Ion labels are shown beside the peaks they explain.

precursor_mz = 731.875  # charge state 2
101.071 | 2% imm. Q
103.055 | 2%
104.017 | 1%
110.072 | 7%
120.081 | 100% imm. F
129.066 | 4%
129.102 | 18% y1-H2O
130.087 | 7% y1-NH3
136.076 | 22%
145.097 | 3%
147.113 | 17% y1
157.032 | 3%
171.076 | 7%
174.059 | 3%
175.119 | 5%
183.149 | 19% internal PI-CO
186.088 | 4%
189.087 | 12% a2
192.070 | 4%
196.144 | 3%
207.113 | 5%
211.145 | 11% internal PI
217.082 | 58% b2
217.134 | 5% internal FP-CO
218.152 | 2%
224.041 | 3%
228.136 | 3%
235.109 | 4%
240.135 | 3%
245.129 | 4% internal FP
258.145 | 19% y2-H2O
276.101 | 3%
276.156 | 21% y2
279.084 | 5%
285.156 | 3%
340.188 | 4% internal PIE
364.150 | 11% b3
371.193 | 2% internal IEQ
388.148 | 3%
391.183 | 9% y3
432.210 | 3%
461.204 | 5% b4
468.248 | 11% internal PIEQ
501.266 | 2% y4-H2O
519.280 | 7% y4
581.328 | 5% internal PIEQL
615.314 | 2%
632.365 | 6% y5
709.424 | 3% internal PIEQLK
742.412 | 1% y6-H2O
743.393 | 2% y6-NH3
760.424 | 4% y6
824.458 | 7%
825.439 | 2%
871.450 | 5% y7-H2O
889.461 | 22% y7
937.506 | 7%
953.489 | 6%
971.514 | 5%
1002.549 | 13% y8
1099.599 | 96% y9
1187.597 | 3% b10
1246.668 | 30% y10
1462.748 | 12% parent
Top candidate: TDFPIEQLKDEK
Confidence in the match: high
PTMs: none
Chemical formula: C65H103N15O23
Calculated monoisotopic mass: 1461.7351 Da
Intensity explained: 81%
From protein: Uncharacterized UDP-glucosyltransferase YdhE (ydhE, O05496)
Organism: Bacillus subtilis
Stretches of unproven order: T1-D2

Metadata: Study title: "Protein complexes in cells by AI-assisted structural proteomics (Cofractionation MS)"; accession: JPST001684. The analysed material came from Bacillus subtilis subsp. subtilis str. 168. Sample details: strain: 168. The proteins underwent trypsin digestion. Data acquired on Q Exactive.